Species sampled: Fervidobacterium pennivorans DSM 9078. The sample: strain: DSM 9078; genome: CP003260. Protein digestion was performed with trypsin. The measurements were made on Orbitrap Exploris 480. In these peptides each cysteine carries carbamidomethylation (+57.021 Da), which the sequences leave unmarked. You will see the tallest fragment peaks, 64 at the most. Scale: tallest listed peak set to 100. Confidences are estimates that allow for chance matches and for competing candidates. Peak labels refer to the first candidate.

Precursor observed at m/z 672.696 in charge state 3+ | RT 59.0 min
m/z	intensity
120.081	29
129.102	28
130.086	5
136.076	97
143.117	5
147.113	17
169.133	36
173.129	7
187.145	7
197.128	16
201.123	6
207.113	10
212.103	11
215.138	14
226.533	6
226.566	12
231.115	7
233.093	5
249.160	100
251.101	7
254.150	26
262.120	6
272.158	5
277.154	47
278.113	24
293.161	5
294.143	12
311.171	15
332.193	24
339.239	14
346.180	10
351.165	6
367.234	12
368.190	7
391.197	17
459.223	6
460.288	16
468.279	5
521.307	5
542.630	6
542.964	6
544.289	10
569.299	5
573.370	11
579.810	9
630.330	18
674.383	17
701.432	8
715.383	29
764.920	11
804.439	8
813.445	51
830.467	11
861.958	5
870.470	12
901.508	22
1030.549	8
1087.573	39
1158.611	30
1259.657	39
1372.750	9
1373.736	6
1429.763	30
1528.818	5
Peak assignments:
| m/z | ion |
|---|---|
| 249.160 | a2 |
| 136.076 | imm(Y) |
| 813.445 | y16++ |
| 277.154 | b2 |
| 1087.573 | y10 |
| 1259.657 | y12 |
| 169.133 | int PV-CO |
| 1429.763 | y14 |
| 1158.611 | y11 |
| 715.383 | y14++ |
| 129.102 | y1-H2O |
| 254.150 | int PVG |
| 278.113 | int YN |
| 332.193 | y3 |
| 901.508 | y8 |
| 630.330 | y12++ |
| 391.197 | b3 |
| 147.113 | y1 |
| 197.128 | int PV |
| 460.288 | y4 |
| 311.171 | int NPV |
| 215.138 | int LT |
| 367.234 | int PVGL |
| 870.470 | y17++ |
| 830.467 | y7 |
| 212.103 | int NP |
| 573.370 | y5 |
| 764.920 | y15++ |
| 544.289 | y10++ |
| 1372.750 | y13 |
| 579.810 | y11++ |
| 1030.549 | y9 |
| 804.439 | y16-H2O++ |
| 701.432 | y6 |
| 368.190 | int NPVG |
| 187.145 | int LT-CO |
| 542.964 | y16+++ 13C |
| 542.630 | y16+++ |
| 130.086 | y1-NH3 |
| 861.958 | y17-NH3++ |
| 272.158 | int GLT |
| 468.279 | int PVGLT |
| 1528.818 | y15 |
Rank 1: IYNPVGLTAGEAEQLKGQK
Confidence in the match: secure
Close rivals: -
Chemical formula: C89H146N24O29
Monoisotopic mass: 2015.0688 Da
Explained intensity: 83%
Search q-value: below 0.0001
Species: Fervidobacterium pennivorans
Cleavage: one end was not made by the enzyme